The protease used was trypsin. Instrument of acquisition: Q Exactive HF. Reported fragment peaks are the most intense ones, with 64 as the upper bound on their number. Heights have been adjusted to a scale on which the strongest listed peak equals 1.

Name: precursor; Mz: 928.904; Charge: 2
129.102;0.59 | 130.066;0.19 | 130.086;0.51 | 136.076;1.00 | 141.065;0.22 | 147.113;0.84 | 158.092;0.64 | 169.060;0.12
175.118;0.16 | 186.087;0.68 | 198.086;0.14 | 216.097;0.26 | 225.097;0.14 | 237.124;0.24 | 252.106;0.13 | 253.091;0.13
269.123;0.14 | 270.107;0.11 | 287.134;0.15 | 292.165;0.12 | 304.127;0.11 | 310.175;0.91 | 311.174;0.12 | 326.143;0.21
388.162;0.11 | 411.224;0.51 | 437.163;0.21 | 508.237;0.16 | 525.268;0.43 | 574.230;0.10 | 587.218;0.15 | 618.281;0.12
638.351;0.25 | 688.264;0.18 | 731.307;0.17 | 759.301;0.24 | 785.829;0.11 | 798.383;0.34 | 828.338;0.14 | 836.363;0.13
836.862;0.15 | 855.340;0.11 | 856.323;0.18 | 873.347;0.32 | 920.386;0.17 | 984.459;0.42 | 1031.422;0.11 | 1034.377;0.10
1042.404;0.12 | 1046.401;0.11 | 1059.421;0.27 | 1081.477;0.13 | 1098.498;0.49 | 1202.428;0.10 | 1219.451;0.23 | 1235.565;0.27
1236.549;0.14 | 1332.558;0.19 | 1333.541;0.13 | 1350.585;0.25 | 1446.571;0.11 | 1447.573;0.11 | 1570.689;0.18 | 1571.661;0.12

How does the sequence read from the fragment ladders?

The neutral mass of the precursor (m/z 928.904, 2+) is 1855.793 Da.

Start at 19.018 (water plus a proton) and follow the y series from the C-terminus:
y1 147.113: +128.095 = K
y2 310.175: +163.062 = Y
y3 411.224: +101.049 = T
y4 525.268: +114.044 = N
y5 638.351: +113.083 = L/I
y6 798.383: +160.032 = C(+57.02)
y7 984.459: +186.076 = W
y8 1098.498: +114.039 = N
y9 1235.565: +137.067 = H
y10 1350.585: +115.020 = D
y12 1570.689: +220.104 = a gap that fits G + Y (order open)
From the final y ion to the whole peptide (MH+): 286.11 = a stretch of undetermined residues

b series, reading in from the N-terminus, initial value a proton (1.007):
b2 186.087: +185.080 = a gap that fits A + N, or G + Q (order open)
b3 287.134: +101.047 = T
b? 759.301: +472.167 = a stretch of undetermined residues
b? 873.347: +114.046 = N
b? 1059.421: +186.074 = W
b? 1219.451: +160.030 = C(+57.02)
b? 1446.571: +227.120 = a gap that fits A + R, or L/I + N, or Q + V (order open)
Gap between the last b ion and the whole peptide (MH+, less water): 392.22 = a stretch of undetermined residues

Sequence with mass gaps: <gap 185.080>T<gap 220.104>DHNWC(+57.02)LNTYK. I and L are not distinguished.

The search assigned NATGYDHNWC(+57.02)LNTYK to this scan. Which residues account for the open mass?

185.080 = NA (calculated 185.080)
220.104 = GY (calculated 220.085)
The whole peptide comes to 1855.795 Da, against 1855.793 measured.

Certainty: very high, 99%
Assigned peaks: 129.102 -> y1-H2O, 130.086 -> y1-NH3, 136.076 -> immonium Y, 147.113 -> y1, 158.092 -> a2, 169.060 -> b2-NH3, 186.087 -> b2, 198.086 -> int. NT-H2O, 216.097 -> int. NT, 225.097 -> int. DH-CO, 253.091 -> int. DH, 269.123 -> b3-H2O, 270.107 -> b3-NH3, 287.134 -> b3, 292.165 -> y2-H2O, 310.175 -> y2, 326.143 -> b4-H2O, 388.162 -> int. C(+57.02)LN, 411.224 -> y3, 437.163 -> int. TGYD, 508.237 -> y4-NH3, 525.268 -> y4, 618.281 -> y9^2, 638.351 -> y5, 731.307 -> a7, 759.301 -> b7, 785.829 -> y12^2, 798.383 -> y6, 836.363 -> y13^2, 836.862 -> y13^2 iso1, 855.340 -> b8-H2O, 856.323 -> b8-NH3, 873.347 -> b8, 920.386 -> precursor-NH3^2, 984.459 -> y7, 1042.404 -> b9-NH3, 1059.421 -> b9, 1081.477 -> y8-NH3, 1098.498 -> y8, 1202.428 -> b10-NH3, 1219.451 -> b10, 1235.565 -> y9, 1332.558 -> b11, 1333.541 -> y10-NH3, 1350.585 -> y10, 1446.571 -> b12, 1447.573 -> b12 iso1, 1570.689 -> y12